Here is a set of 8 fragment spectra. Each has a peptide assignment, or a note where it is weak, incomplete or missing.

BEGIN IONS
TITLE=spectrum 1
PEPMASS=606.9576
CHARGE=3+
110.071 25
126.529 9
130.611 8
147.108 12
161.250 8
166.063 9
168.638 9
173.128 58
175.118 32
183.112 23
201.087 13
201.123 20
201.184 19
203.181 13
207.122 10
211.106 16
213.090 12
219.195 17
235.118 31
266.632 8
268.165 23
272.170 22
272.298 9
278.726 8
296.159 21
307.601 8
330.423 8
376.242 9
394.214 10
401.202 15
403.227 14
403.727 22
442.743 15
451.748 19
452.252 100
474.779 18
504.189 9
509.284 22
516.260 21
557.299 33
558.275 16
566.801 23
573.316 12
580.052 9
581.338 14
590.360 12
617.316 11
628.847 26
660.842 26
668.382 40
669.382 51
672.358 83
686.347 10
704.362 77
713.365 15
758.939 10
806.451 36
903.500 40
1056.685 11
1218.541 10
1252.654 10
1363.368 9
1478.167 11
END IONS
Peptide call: [Acetyl]-ASISSTDS[Phospho]K[iTRAQ8plex]PM[Oxidation]PR
Confidence in the match: 0.99
Protein match: Sugar phosphate phosphatase (PTTT1_LOCUS47000, A0A8J9XBU4)
Position in protein: 2-14
Taxon: Phaeodactylum tricornutum
Measured neutral mass: 1817.851 Da
Residues whose order the peaks leave open: A1-S2, I3-S4, S5-D7, P10-M11
Peak assignments:
y10-H3PO4++ 704.36
y1+ 175.12
y9-H3PO4++ 660.84
y7-H3PO4++ 566.80
y6-H3PO4++ 509.28
y2+ 272.17
y4+ 516.26
b3-H2O+ 296.16
y5++ 474.78
y6++ 558.28
b4+ 401.20
b2+ 201.09

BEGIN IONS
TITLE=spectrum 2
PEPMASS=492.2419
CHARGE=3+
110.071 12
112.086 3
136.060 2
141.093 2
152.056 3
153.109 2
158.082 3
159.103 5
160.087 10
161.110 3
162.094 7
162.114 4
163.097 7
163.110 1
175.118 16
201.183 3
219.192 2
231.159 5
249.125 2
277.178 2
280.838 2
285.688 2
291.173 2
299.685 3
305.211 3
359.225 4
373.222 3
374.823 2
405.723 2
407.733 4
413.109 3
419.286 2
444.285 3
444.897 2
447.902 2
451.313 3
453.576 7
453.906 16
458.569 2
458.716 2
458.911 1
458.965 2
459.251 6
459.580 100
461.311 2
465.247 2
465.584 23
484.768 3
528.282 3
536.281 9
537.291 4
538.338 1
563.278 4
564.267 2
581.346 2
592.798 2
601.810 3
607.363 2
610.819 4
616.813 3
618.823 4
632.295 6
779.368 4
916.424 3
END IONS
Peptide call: [iTRAQ8plex]-RHFS[Phospho]ATSER
Confidence in the match: 0.70
Measured neutral mass: 1473.704 Da
Peak assignments:
precursor-H3PO4+++ 459.58
y1+ 175.12
imm. H 110.07
y6-H3PO4+ 632.30
b1++ 231.16
b7-H3PO4++ 537.29
y7-H3PO4+ 779.37
b4-H3PO4++ 407.73
y5+ 563.28
imm. R-NH3 112.09
y8-H3PO4+ 916.42
b3++ 373.22
b2++ 299.69
b8-H3PO4++ 601.81
tag ion 305.21
b1+ 461.31
b2-NH3+ 581.35
b2-NH3++ 291.17
y8-H3PO4++ 458.72

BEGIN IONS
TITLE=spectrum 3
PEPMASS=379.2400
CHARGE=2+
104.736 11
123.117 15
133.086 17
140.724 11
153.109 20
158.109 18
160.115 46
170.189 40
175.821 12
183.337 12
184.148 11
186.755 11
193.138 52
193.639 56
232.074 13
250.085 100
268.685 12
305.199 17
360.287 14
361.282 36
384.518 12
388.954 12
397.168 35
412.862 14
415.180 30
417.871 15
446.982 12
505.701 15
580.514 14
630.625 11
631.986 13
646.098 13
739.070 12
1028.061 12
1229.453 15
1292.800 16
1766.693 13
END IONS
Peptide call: not identified
Measured neutral mass: 756.465 Da

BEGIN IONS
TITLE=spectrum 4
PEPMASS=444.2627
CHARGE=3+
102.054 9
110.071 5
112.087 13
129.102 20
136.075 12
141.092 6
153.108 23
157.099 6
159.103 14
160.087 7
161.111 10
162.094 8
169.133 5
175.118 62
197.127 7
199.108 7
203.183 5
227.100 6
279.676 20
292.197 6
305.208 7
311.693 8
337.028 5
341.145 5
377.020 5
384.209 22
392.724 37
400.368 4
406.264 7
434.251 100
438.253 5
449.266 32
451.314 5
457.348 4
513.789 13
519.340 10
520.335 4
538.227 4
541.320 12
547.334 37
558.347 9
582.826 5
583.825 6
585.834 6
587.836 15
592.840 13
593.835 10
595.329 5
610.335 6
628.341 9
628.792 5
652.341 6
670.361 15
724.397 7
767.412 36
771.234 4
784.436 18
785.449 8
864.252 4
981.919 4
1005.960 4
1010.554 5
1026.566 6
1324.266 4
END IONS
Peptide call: [iTRAQ8plex]-ELPENIRR
Confidence in the match: 0.60
Measured neutral mass: 1329.766 Da
Peak assignments:
b1+ 434.25
y1+ 175.12
b2+ 547.33
y6++ 392.72
y6-NH3+ 767.41
y7++ 449.27
y6-NH3++ 384.21
y4++ 279.68
y6+ 784.44
y5-NH3+ 670.36
imm. R-NH3 112.09
y4-NH3+ 541.32
a2+ 519.34
y4+ 558.35
imm. E 102.05
a1+ 406.26
internal PE-CO 199.11
internal PE 227.10
precursor-H2O+++ 438.25
internal PEN 341.15

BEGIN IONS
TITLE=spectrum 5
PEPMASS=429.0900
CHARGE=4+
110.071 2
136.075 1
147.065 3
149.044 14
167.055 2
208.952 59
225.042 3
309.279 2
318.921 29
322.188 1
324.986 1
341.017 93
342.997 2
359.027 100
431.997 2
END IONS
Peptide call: none found
Measured neutral mass: 1712.331 Da

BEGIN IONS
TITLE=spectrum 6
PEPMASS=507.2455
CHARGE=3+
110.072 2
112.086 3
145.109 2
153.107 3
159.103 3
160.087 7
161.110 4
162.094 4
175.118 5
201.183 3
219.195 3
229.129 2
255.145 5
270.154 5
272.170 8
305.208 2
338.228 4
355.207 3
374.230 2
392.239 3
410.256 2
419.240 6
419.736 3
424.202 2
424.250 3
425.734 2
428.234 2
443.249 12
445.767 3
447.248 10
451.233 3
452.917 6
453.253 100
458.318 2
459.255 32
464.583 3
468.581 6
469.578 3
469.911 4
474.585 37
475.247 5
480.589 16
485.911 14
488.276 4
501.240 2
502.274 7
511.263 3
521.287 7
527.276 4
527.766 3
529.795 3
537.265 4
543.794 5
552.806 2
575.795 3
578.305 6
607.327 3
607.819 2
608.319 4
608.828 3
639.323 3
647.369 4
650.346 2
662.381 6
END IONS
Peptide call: [iTRAQ8plex]-SEGLRSS[Phospho]M[Oxidation]PR
Confidence in the match: 0.45
Not ruled out: [iTRAQ8plex]-SEGLRS[Phospho]SM[Oxidation]PR - 0.40
Localization is not certain.
Protein match: GYF domain-containing protein (PTTT1_LOCUS45594, A0A8J9SV53)
Position in protein: 82-91
Taxon: Phaeodactylum tricornutum
Measured neutral mass: 1518.715 Da
Peak assignments, assuming the first:
precursor-H3PO4+++ 474.59
b6-NH3++ 459.26
precursor-CH4SO+++ 485.91
y2+ 272.17
b7-H3PO4++ 502.27
b2+ 521.29
b3+ 578.31
y1+ 175.12
y2-NH3+ 255.15
b8-H3PO4++ 575.80
b5++ 424.25
b1+ 392.24
imm. R-NH3 112.09
y3-CH4SO+ 355.21
y8-H3PO4++ 451.23
precursor-H2O+++ 501.24

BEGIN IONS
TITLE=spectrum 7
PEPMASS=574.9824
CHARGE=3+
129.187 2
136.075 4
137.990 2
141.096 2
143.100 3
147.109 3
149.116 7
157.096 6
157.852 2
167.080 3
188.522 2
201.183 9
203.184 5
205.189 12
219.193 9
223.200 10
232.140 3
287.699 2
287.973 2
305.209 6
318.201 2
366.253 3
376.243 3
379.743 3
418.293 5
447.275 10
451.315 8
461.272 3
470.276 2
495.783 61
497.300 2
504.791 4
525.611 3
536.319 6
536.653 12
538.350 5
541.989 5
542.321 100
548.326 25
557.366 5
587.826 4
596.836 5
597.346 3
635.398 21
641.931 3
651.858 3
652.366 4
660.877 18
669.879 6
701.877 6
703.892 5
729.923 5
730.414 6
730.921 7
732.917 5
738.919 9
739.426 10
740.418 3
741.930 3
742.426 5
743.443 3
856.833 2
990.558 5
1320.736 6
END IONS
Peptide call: [iTRAQ8plex]-LRPSYS[Phospho]PSK[iTRAQ8plex]
Confidence in the match: 0.90
Measured neutral mass: 1721.925 Da
Residues whose order the peaks leave open: P3-S4
Peak assignments:
precursor-H3PO4+++ 542.32
b6-H3PO4++ 495.78
y3+ 635.40
y1+ 451.32
tag ion 305.21
b2-NH3+ 557.37
y2+ 538.35
b6-H3PO4+ 990.56
b1+ 418.29
imm. Y 136.08
b8-H3PO4++ 587.83
b5++ 461.27
b4++ 379.74
y3++ 318.20
b2++ 287.70

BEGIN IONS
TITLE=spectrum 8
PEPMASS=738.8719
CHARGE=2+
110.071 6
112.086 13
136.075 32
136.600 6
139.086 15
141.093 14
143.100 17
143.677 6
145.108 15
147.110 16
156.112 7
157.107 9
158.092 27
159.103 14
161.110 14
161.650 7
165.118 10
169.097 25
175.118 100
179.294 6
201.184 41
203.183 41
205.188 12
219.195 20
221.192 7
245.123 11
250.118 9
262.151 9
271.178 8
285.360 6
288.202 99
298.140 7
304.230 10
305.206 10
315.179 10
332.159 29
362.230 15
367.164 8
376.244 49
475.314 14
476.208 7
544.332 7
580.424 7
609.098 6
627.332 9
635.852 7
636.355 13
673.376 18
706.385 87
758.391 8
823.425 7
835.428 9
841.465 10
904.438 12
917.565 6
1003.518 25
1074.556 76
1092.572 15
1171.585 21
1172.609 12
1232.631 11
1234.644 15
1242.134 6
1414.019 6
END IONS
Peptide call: [iTRAQ8plex]-AVS[Phospho]EPAYLSR
Confidence in the match: 0.95
Protein match: Response regulatory domain-containing protein (PHATRDRAFT_50288, B7GDK6)
Position in protein: 279-288
Taxon: Phaeodactylum tricornutum
Measured neutral mass: 1475.729 Da
Residues whose order the peaks leave open: P5-L8
Peak assignments:
y1+ 175.12
y6+ 706.39
b1+ 376.24
imm. Y 136.08
internal PAY 332.16
y1-NH3+ 158.09
y9-H3PO4+ 1003.52
b4-H3PO4+ 673.38
b2+ 475.31
imm. R-NH3 112.09
y8-H3PO4+ 904.44
y2-NH3+ 245.12
b6-H3PO4+ 841.47
y7+ 835.43
y2+ 262.15
y1-H2O+ 157.11
internal EPA 298.14
b3-H3PO4+ 544.33

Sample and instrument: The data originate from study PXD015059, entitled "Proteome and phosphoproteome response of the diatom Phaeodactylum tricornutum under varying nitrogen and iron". This one is from Phaeodactylum tricornutum. enzyme=trypsin. Analysis was carried out on LTQ Orbitrap Velos.